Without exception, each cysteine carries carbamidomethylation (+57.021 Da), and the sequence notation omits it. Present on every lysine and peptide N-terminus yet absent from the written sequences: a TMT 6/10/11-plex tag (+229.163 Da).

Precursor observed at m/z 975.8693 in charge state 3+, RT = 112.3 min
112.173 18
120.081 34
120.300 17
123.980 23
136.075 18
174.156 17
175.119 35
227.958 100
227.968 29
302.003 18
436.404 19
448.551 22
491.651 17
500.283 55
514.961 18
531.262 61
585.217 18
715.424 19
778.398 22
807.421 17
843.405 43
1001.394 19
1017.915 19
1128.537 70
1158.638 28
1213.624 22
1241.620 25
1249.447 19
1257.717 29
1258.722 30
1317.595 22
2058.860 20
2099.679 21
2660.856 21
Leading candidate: DGEPSQIDGILNSIVSIMITIPLDR 90%
Elemental formula: C125[13C]4H218N31[15N]O42S; Calculated mass: 2924.5732 Da; Explained intensity: 38%; Bond coverage: 7 of 24; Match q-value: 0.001; Source protein: Eukaryotic translation initiation factor 3 subunit M (eIF3m, Q7JVI3); Taxon: Drosophila melanogaster; Neutral mass: 2924.586 Da; Residues whose order the peaks leave open: D1-E3, P4-Q6, I7-G9, L11-I14, V15-I21, P22-D24
Peak annotations:
112.173 18 n/a
120.081 34 n/a
120.300 17 n/a
123.980 23 n/a
136.075 18 n/a
174.156 17 n/a
175.119 35 y1
227.958 100 n/a
227.968 29 n/a
302.003 18 n/a
436.404 19 n/a
448.551 22 n/a
491.651 17 n/a
500.283 55 y4
514.961 18 n/a
531.262 61 b3
585.217 18 n/a
715.424 19 n/a
778.398 22 n/a
807.421 17 n/a
843.405 43 b6
1001.394 19 n/a
1017.915 19 n/a
1128.537 70 b9
1158.638 28 n/a
1213.624 22 a10
1241.620 25 b10
1249.447 19 n/a
1257.717 29 y11
1258.722 30 y11 M+1
1317.595 22 n/a
2058.860 20 n/a
2099.679 21 n/a
2660.856 21 n/a

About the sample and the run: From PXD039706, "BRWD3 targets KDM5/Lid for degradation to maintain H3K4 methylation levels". Source organism: Drosophila melanogaster. Conditions of this sample: material: embryos; time: 18-24 h after egg laying; extract: anti-HA immunoprecipitation; mixed conditions: BRWD3-HA IP and Oregon-R control IP, 3 replicates each. Digestion: trypsin. Instrument: Orbitrap Fusion, HCD.